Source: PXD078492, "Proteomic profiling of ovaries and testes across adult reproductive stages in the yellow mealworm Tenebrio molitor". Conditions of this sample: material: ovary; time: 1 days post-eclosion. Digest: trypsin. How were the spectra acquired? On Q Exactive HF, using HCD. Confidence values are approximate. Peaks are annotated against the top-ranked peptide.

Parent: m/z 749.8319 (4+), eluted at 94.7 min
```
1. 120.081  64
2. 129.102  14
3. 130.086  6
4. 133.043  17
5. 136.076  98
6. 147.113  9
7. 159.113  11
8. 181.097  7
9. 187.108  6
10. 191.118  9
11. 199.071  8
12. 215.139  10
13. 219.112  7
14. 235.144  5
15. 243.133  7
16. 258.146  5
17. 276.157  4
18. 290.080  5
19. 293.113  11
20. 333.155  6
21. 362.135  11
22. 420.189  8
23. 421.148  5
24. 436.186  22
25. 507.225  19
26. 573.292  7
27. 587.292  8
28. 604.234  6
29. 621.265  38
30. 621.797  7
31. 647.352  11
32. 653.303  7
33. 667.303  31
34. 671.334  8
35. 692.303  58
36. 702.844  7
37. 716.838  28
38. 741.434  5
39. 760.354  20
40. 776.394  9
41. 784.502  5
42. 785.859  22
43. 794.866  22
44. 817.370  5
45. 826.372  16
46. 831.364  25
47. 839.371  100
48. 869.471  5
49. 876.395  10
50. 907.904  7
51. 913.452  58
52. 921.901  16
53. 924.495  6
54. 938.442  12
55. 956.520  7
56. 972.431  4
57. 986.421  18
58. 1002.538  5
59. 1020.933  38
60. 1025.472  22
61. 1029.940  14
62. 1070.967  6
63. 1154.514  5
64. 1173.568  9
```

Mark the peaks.
147.113 = y1 +K, 276.157 = y2 +E, 436.186 = y3 +C[+57.0215], 507.225 = y4 +A, 621.265 = y5 +N, 692.303 = y6 +A, 839.371 = y7 +F, 420.189 = y7++, 938.442 = y8 +V, 1025.472 = y9 +S, 1154.514 = y10 +E, 647.352 = b5, 776.394 = b6 +E, 913.452 = b7 +H, 1173.568 = b9 +PY, 587.292 = b9++, 667.303 = b10++ +C[+57.0215], 716.838 = b11++ +V, 760.354 = b12++ +S, 921.901 = b14++ +C[+57.0215]Y, 986.421 = b15++ +E, 1029.940 = b16++ +S, 129.102 = y1-H2O, 130.086 = y1-NH3, 258.146 = y2-H2O, 604.234 = y5-NH3, 831.364 = b13-H2O++, 1020.933 = b16-H2O++, 1070.967 = b17-NH3++, 235.144 = a2, 159.113 = internal-VS-CO, 187.108 = internal-VS, 191.118 = internal-FA-CO, 219.112 = internal-FA, 290.080 = internal-C[+57.0215]E, 293.113 = internal-YE, 333.155 = internal-FAN, 120.081 = immonium F, 133.043 = immonium C(cam), 136.076 = immonium Y

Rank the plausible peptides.
YVLRDEHPYC[+57.0215]VSC[+57.0215]YESVFANAC[+57.0215]EK
Reliability: confident, 99%

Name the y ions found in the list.
y1, y2, y3, y4, y5, y6, y7, y8, y9 and y10.

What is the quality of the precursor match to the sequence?
We calculate m/z 749.8308, so the error is +1.5 ppm.

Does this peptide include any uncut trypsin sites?
1 skipped, after R4.